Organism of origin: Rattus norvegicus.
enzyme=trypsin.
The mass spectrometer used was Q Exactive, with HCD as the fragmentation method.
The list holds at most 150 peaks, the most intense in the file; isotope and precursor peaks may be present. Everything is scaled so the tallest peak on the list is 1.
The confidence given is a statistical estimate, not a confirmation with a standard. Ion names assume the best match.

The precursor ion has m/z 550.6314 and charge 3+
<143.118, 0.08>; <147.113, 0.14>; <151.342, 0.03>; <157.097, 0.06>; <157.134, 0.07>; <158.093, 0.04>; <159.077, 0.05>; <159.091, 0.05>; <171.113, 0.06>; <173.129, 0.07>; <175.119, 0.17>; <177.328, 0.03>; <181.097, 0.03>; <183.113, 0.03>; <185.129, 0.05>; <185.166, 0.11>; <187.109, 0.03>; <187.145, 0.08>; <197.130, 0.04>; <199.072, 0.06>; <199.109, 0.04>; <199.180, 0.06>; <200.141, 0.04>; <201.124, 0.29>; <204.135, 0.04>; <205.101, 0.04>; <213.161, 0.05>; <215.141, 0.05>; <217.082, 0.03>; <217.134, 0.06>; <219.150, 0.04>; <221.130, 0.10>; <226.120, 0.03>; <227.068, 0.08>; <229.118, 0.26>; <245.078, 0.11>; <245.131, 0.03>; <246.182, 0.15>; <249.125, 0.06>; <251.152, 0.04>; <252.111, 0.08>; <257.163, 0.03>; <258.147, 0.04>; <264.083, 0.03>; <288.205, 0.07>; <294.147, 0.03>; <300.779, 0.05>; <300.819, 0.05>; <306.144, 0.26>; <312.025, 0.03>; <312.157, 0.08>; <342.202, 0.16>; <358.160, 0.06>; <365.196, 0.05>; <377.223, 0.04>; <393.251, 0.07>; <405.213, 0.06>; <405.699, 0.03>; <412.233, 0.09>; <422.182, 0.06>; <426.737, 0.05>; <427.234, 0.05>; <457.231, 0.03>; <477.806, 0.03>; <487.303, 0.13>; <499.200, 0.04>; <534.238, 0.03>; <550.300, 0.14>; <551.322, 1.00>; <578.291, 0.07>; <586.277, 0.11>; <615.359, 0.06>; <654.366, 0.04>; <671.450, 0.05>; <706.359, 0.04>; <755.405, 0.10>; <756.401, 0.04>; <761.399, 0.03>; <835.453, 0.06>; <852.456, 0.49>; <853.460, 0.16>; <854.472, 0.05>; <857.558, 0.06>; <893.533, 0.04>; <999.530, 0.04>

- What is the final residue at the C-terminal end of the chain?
  Lysine, symbol K.

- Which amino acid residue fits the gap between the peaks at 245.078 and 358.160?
  The peaks are 113.082 apart, matching leucine or isoleucine (L/I) with residue mass 113.084.

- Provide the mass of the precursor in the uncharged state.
  By the relation M = (m/z − 1.00728) × 3, M is 1648.872 Da.

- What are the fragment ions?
  147.113: y1+ +K; 412.233: y3+ +HQ; 654.366: y5+ +EI; 755.405: y6+ +T; 852.456: y7+ +P; 426.737: y7++; 245.078: b2+ +ED; 358.160: b3+ +I; 586.277: b5+ +LD; 257.163: y2-H2O+; 258.147: y2-NH3+; 227.068: b2-H2O+; 217.082: a2+; 342.202: internal DIL; 457.231: internal DILD; 706.359: internal PTEIHQ; 427.234: y7++ isotope; 756.401: y6+ isotope; 853.460: y7+ isotope

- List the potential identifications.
  EDILDIVPTEIHQK
Estimated probability: 0.99